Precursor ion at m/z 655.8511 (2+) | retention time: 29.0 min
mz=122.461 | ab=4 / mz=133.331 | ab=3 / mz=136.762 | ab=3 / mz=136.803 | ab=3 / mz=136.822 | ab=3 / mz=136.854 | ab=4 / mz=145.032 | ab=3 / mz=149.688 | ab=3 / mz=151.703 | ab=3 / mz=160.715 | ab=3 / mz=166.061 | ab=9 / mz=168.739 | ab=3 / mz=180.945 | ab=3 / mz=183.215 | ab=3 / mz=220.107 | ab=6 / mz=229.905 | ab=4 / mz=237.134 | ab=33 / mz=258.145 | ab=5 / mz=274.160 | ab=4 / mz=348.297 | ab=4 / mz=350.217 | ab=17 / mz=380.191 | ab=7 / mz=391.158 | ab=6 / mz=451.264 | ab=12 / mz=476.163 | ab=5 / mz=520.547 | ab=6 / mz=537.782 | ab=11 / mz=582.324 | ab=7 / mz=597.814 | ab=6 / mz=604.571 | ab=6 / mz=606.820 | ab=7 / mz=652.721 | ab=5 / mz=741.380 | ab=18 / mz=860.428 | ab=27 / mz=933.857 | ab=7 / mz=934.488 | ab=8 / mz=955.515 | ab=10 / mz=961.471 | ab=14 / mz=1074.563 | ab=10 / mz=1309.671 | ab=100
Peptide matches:
1) VHLTPEEKSAVT (0.80)
Identified fragments: 237.134 is b2, 860.428 is y8, 350.217 is b3, 961.471 is y9, 451.264 is b4, 537.782 is y10 2+, 1074.563 is y10, 934.488 is b8, 258.145 is internal SAV

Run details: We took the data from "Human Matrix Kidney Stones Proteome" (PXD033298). The sample originates from Homo sapiens. Proteins were proteolysed with trypsin. For these measurements the instrument was Orbitrap Fusion.